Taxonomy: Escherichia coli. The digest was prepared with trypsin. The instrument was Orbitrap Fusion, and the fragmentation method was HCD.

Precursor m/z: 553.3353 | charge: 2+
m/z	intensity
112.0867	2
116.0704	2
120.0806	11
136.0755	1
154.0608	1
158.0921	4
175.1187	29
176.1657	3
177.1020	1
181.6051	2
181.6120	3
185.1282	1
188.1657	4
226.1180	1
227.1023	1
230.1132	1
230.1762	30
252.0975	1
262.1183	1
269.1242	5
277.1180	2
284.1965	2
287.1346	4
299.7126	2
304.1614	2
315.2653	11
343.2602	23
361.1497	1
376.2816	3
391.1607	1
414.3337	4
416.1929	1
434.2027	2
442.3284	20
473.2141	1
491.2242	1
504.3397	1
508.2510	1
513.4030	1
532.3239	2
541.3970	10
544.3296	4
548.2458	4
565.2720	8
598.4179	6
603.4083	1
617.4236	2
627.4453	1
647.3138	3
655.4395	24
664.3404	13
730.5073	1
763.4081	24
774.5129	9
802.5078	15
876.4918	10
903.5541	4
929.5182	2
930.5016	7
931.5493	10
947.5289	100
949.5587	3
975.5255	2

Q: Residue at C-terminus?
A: The residue is arginine (R).

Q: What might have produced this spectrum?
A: (tmt)-LVVGGFER
ID confidence: 0.99

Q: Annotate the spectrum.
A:
* 112.0867 = R-NH3 immonium
* 120.0806 = F immonium
* 158.0921 = y1-NH3
* 175.1187 = y1
* 262.1183 = internal-GGF
* 277.1180 = internal-FE
* 287.1346 = y2-NH3
* 304.1614 = y2
* 315.2653 = a1
* 343.2602 = b1
* 391.1607 = internal-GGFE
* 414.3337 = a2
* 434.2027 = y3-NH3
* 442.3284 = b2
* 491.2242 = y4-NH3
* 508.2510 = y4
* 513.4030 = a3
* 541.3970 = b3
* 544.3296 = parent-H2O^2+
* 548.2458 = y5-NH3
* 565.2720 = y5
* 598.4179 = b4
* 627.4453 = a5
* 647.3138 = y6-NH3
* 655.4395 = b5
* 664.3404 = y6
* 763.4081 = y7
* 774.5129 = a6
* 802.5078 = b6
* 903.5541 = a7
* 931.5493 = b7